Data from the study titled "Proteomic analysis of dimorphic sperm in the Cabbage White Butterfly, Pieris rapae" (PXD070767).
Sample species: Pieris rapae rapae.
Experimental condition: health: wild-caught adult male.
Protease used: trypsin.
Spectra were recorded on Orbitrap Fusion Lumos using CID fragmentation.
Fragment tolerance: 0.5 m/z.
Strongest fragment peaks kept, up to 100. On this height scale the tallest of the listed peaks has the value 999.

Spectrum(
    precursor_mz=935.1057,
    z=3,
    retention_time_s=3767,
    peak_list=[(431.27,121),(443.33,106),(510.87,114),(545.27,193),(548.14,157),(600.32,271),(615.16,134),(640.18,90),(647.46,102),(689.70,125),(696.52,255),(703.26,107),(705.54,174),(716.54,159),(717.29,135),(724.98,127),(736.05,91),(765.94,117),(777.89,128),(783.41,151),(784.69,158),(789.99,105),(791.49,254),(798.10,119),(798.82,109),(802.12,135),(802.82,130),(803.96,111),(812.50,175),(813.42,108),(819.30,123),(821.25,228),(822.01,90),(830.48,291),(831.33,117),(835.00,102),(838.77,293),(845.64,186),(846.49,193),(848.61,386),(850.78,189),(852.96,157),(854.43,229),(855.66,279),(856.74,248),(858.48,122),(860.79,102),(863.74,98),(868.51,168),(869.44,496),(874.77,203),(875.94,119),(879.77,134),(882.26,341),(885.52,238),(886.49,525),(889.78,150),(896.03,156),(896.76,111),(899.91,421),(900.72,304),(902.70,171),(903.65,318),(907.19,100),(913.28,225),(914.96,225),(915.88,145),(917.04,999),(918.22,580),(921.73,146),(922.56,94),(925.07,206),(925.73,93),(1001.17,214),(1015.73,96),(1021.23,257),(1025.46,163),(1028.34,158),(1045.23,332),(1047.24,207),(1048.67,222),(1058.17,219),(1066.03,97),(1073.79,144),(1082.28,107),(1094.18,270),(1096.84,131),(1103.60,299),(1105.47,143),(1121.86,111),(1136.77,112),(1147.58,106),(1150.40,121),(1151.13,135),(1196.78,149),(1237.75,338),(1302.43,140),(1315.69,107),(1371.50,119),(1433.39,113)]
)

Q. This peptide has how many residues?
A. It contains 26 residues.

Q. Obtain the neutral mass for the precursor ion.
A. Result 2802.295 Da; calc: (m/z − 1.00728) × 3.

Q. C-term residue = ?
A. That is arginine (R).

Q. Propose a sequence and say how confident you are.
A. LSESSLGTLHSC(cam)VQC(cam)VQSGDLNGAQR
Confidence: almost certain, 99%

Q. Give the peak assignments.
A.
| m/z | ion |
|---|---|
| 545.27 | y5 |
| 917.04 | y9 |
| 1045.23 | y10 +Q |
| 716.54 | y13++ +QC(cam)V |
| 846.49 | y15++ +C(cam)V |
| 889.78 | y16++ +S |
| 1150.40 | y21++ |
| 1237.75 | y23++ +SS |
| 1025.46 | b10 |
| 1371.50 | b13 +SC(cam)V |
| 879.77 | b16++ +QC(cam)V |
| 1015.73 | b19++ +QSG |
| 640.18 | y6-H2O |
| 918.22 | y9 isotope |